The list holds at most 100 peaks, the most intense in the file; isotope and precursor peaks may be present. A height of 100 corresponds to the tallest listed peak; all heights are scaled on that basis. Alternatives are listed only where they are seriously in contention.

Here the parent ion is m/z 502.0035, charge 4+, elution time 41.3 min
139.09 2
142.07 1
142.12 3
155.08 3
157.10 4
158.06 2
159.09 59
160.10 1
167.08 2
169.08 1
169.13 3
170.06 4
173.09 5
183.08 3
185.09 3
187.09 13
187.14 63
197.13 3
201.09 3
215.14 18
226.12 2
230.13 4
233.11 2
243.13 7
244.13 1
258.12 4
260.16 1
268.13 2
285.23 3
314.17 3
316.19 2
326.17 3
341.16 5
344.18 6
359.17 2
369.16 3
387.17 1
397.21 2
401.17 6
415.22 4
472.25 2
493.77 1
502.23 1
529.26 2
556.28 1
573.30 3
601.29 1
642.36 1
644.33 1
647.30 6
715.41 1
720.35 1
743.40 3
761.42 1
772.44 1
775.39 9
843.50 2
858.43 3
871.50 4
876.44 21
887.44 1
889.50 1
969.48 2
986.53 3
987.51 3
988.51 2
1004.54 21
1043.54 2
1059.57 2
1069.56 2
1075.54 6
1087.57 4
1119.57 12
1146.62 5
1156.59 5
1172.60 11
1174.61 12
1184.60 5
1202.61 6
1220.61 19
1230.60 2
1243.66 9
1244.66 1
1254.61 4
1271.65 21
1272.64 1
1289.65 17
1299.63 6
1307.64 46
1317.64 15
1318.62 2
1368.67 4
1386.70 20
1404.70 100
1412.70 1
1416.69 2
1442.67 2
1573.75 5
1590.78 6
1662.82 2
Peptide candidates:
#1 TLEAWPSTDKTKREEVD | 99%
Modified residues: none
Cleavages seen: 12 of 16
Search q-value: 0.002
From protein: Amelogenin, X isoform (AMELX, Q99217)
Position in protein: 175-191
Protein's organism: Homo sapiens
Residues whose order the peaks leave open: T1-L2, R13-E15, V16-D17
What each peak is: 233.11 y2; 647.30 y5; 775.39 y6; 876.44 y7; 1004.54 y8; 1119.57 y9; 1220.61 y10; 1307.64 y11; 1404.70 y12; 1590.78 y13; 215.14 b2; 344.18 b3; 415.22 b4; 601.29 b5; 1230.60 b11; 858.43 y7-H2O; 986.53 y8-H2O; 987.51 y8-NH3; 493.77 y8-H2O(2+); 1202.61 y10-H2O; 1386.70 y12-H2O; 1573.75 y13-NH3; 197.13 b2-H2O; 326.17 b3-H2O; 397.21 b4-H2O; 556.28 b10-H2O(2+); 187.14 a2; 316.19 a3; 573.30 a5; 157.10 internal-PS-CO; 167.08 internal-PS-H2O; 173.09 internal-EA-CO; 183.08 internal-EA-H2O; 185.09 internal-PS; 201.09 internal-EA; 230.13 internal-AW-CO; 243.13 internal-LE; 244.13 internal-DK; 258.12 internal-AW; 314.17 internal-LEA; 369.16 internal-EAW-H2O; 387.17 internal-EAW; 401.17 internal-PSTD; 529.26 internal-PSTDK; 159.09 W immonium; 160.10 W immonium iso1; 988.51 y8-NH3 iso1

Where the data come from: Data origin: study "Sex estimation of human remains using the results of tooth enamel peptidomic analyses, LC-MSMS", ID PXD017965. Taxon: Homo sapiens. Sample details: material: tooth enamel (archaeological remains). Peptides analyzed as is, no protease digest. Source instrument: Q Exactive.